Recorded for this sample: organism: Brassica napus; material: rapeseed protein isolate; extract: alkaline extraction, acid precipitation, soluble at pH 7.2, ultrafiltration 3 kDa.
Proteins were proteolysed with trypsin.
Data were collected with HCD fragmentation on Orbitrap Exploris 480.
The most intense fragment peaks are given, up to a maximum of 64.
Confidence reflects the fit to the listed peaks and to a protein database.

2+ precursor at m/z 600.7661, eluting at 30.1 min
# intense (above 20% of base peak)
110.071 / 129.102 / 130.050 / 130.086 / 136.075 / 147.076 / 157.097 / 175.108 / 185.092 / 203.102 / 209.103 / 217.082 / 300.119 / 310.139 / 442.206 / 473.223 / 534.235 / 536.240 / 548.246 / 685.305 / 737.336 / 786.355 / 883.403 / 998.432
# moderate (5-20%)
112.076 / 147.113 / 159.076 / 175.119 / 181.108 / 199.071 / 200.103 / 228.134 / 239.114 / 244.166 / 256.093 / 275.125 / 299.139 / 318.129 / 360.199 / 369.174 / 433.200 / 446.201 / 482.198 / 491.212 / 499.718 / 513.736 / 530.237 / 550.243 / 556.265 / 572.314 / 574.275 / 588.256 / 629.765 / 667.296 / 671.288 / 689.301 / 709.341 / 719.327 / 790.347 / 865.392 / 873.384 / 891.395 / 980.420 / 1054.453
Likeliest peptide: TTDPTHHTYQ (secure, 99%)
Molecular formula: C51H73N15O19 | Calculated monoisotopic mass: 1199.5207 Da | Backbone bonds with an ion: 9 of 9 | Peptide ends: one end was not made by the enzyme | Order not fixed by the main ion series: none
Matched peaks: y1 (147.076); y2 (310.139); y4 (548.246); y5 (685.305); y6 (786.355); y7 (883.403); y7++ (442.206); y8 (998.432); y8++ (499.718); y9++ (550.243); b2 (203.102); b3 (318.129); b7 (790.347); b8 (891.395); b8++ (446.201); b9 (1054.453); y1-NH3 (130.050); y4-H2O (530.237); y5-H2O (667.296); y7-H2O (865.392); y7-H2O++ (433.200); y8-H2O (980.420); b2-H2O (185.092); b3-H2O (300.119); b8-H2O (873.384); a2 (175.108); int(TD-H2O) (199.071); int(TD) (217.082); int(TH) (239.114); int(HH) (275.125); int(PTHH) (473.223); int(PTHHT) (574.275); int(PTHHTY) (737.336); imm H (110.071); imm Y (136.075)